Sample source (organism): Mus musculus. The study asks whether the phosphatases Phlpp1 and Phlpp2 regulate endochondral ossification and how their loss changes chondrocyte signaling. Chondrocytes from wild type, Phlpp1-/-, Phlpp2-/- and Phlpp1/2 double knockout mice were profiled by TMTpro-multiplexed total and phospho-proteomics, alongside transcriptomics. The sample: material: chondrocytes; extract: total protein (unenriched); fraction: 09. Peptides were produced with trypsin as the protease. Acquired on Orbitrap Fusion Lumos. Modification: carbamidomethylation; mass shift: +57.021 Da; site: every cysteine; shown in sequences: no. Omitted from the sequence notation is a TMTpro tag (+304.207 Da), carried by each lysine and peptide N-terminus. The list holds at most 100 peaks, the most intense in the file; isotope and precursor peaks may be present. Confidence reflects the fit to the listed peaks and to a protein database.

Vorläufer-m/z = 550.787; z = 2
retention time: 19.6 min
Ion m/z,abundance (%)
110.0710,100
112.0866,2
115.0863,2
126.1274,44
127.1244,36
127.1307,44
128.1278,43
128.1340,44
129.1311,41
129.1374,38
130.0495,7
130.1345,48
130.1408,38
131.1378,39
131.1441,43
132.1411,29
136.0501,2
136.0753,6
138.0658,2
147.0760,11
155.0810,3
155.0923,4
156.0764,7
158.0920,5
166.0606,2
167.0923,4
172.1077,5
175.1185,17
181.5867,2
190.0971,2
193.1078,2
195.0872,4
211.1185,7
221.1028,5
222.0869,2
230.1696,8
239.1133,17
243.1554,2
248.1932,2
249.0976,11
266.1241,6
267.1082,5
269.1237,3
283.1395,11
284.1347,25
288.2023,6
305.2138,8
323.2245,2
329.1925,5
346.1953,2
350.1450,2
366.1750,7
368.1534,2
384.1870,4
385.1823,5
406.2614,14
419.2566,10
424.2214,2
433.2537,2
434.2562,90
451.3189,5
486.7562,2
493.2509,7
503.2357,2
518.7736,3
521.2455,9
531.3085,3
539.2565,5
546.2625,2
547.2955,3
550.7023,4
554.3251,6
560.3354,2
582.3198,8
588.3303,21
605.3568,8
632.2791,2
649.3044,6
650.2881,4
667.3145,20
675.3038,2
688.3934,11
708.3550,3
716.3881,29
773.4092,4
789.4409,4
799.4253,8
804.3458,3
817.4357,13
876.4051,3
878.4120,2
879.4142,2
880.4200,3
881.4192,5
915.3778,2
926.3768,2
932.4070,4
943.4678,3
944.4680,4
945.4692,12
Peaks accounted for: y1 +Q (147.0760) | y2 +H (284.1347) | y3 +T (385.1823) | y6 +PGQ (667.3145) | b1 +E (434.2562) | b2 +P (531.3085) | b3 +G (588.3303) | b4 +Q (716.3881) | b5 +T (817.4357) | y2-H2O (266.1241) | y2-NH3 (267.1082) | y3-NH3 (368.1534) | y6-H2O (649.3044) | y6-NH3 (650.2881) | b5-H2O (799.4253) | a1 (406.2614) | a3 (560.3354) | a4 (688.3934) | a5 (789.4409) | int(PG) (155.0810) | int(TH-CO) (211.1185) | int(TH-H2O) (221.1028) | int(TH) (239.1133) | int(PGQ) (283.1395) | int(PGQT) (384.1870) | int(PGQTH) (521.2455) | immonium H (110.0710) | whole tag (305.2138) | tag reporter (126.1274) | tag reporter (127.1244) | tag reporter (127.1307) | tag reporter (128.1278) | tag reporter (128.1340) | tag reporter (129.1311) | tag reporter (129.1374) | tag reporter (130.1345) | tag reporter (130.1408) | tag reporter (131.1378) | tag reporter (131.1441) | tag reporter (132.1411)
First choice: EPGQTHQ
ID confidence: 98%
Modifications: only the fixed ones; Bonds covered: 6 of 6; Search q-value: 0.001; Source protein: Isoform 3 of Microtubule-associated protein 6 (Map6, Q7TSJ2-3); Position in protein: 300-306; Taxon: Mus musculus; Residues whose order the peaks leave open: none